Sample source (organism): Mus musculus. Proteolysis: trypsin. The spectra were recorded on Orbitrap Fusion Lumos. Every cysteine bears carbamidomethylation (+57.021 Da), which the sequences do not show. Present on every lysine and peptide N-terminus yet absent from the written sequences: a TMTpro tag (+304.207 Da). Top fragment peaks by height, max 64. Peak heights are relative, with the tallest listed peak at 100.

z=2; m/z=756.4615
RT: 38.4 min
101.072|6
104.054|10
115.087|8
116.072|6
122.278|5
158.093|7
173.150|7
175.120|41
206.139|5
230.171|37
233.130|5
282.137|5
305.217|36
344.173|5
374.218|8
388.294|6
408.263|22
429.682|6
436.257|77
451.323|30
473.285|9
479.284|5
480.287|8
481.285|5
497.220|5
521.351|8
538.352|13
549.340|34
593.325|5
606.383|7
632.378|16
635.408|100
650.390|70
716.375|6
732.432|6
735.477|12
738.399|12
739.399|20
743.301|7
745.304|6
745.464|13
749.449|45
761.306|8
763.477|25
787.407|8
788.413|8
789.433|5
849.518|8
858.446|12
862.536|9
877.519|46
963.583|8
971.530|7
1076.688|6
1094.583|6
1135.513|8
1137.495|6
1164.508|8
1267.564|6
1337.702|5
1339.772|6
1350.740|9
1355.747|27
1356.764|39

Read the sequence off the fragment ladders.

Since the precursor at m/z 756.4615 has charge 2+, its neutral mass is 1510.908 Da.

Here is the y series, read from the C-terminus and starting from water plus a proton (19.018):
y1 451.323: +432.305 = K(+304.21)
y2 538.352: +87.029 = S
y3 635.408: +97.056 = P
y4 749.449: +114.041 = N
y5 862.536: +113.087 = L/I
y6 963.583: +101.047 = T
Beyond the last y ion, up to the whole peptide (MH+): 548.33 = a mass that would fit F + P, or L/I + M, after taking off the terminal +304.21

The b ladder begins at 1.007 (a proton) and is read from the N-terminus:
b1 436.257: +435.250 = M with the terminal +304.21
b2 549.340: +113.083 = L/I
b3 650.390: +101.050 = T
b4 763.477: +113.087 = L/I
b5 877.519: +114.042 = N
From: last b ion; to: whole peptide (MH+ - H2O); difference: 616.39 = residues not identified by this step

The matched sequence, MLTINPSK, has a theoretical mass of 1510.904 Da. The mass differences alone cannot distinguish L from I.

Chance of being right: 0.99
Labelled peaks: {"y(3)": 635.408, "b(1)": 436.257, "b(3)": 650.390, "b(5)": 877.519, "y(4)": 749.449, "tag ion": 305.217, "b(2)": 549.340, "y(1)": 451.323, "b(4)": 763.477, "a(1)": 408.263, "b(3)-H2O": 632.378, "y(2)": 538.352, "b(4)-H2O": 745.464, "a(4)": 735.477, "immonium M": 104.054, "y(5)": 862.536, "y(6)": 963.583, "a(2)": 521.351, "a(5)": 849.518, "y(4)-NH3": 732.432}